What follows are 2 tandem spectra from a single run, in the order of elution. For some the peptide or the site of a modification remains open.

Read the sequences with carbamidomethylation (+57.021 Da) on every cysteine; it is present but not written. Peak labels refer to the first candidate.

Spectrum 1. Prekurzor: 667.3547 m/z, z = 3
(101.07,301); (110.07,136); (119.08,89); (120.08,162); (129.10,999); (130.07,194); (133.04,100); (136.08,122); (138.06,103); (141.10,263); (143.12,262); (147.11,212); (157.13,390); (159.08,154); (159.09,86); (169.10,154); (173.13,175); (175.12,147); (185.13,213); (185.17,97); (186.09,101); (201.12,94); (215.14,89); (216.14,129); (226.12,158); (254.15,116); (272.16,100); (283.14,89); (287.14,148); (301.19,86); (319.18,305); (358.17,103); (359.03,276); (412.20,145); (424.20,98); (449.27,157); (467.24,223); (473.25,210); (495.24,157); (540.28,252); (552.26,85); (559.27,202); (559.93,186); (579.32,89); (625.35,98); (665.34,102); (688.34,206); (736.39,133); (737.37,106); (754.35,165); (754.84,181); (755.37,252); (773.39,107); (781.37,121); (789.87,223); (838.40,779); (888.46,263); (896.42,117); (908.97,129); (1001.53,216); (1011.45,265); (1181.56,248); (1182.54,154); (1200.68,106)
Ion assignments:
157.13,a2
101.07,immonium Q
888.46,y8
1001.53,y9
185.13,b2
473.25,y4
688.34,y6
175.12,y1
736.39,y14^2
1200.68,y11
Proposed peptide: ALTQDDGVAKLSINTPNSR
ID confidence: strong, 90%
Mods: none
Precursor error: +4.4 ppm
Share of listed intensity explained: 18%
Protein's organism: Mus musculus
Neutral mass: 1999.042 Da

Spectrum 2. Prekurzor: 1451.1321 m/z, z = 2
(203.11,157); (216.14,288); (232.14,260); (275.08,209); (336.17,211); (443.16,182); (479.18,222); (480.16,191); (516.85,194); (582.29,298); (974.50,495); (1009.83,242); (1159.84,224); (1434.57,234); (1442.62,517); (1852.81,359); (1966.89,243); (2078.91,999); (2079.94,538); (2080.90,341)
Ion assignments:
2078.91,y17
1442.62,precursor-NH3^2
974.50,y8
1852.81,y15
582.29,y5
216.14,SK internal
479.18,b4
275.08,NC internal
Proposed peptide: GFNCESKPEPEETCFDKYTGNTYK
ID confidence: weak, 60%
Neutral mass: 2900.250 Da

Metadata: The sample analysed here came from Mus musculus. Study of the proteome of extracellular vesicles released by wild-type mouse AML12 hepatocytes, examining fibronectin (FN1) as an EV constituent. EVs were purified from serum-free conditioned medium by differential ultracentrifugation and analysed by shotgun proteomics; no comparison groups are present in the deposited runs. Recorded for this sample: strain: AML12; material: extracellular vesicles from hepatocyte conditioned medium; genotype: wild type; medium: serum-free medium; time: 48 h conditioning; extract: ultracentrifugation EV pellet. Protein cleavage by trypsin. The data come from Q Exactive.